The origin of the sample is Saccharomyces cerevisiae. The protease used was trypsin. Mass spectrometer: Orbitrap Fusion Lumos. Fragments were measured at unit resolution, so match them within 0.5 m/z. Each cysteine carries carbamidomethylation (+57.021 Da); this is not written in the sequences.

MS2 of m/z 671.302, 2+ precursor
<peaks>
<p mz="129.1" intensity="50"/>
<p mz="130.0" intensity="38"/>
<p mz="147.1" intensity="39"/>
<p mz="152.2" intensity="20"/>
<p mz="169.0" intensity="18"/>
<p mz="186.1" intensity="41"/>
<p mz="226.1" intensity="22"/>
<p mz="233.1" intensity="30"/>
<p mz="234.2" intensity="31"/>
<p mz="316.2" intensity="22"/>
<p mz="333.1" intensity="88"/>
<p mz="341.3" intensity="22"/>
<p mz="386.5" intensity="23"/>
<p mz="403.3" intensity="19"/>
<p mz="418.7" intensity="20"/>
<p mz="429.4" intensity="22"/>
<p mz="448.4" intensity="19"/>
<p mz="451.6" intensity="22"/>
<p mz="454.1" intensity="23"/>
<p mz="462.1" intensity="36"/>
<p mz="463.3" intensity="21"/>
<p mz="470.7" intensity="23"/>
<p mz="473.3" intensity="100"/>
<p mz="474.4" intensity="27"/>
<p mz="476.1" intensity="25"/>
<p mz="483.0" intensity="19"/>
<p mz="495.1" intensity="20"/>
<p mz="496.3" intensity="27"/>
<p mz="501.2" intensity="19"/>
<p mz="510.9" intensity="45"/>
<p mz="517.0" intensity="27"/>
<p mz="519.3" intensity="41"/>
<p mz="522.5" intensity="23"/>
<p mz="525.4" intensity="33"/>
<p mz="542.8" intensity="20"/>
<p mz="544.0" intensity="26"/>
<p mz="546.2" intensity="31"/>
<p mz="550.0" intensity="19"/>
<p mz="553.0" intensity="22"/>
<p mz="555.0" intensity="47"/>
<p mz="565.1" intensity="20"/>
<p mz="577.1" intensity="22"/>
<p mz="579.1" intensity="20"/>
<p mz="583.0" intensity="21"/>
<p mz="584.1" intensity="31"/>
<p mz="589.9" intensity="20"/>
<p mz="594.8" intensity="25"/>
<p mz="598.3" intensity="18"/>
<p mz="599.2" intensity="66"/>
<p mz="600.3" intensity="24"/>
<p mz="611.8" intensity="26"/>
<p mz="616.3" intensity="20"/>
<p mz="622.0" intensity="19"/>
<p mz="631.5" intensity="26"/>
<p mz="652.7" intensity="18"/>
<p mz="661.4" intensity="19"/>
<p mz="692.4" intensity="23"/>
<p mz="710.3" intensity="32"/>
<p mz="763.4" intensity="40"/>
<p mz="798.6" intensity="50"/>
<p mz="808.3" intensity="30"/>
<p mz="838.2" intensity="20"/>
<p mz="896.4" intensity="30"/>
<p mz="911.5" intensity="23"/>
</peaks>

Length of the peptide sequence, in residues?
Residues: 13.

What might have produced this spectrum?
ANM(+15.99)LAQGS(+79.97)PAASK
How sure: high, 99%

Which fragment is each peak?
  147.1 y1
  234.2 y2
  473.3 y5
  896.4 y9
  186.1 b2
  333.1 b3
  129.1 y1-H2O
  911.5 y10-H3PO4
  316.2 b3-NH3
  474.4 y5 13C

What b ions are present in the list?
b2 and b3.

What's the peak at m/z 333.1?
m/z 333.1 is identified as b3, representing the first 3 residues (ANM), charge 1+.

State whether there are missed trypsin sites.
Missed cleavages: none.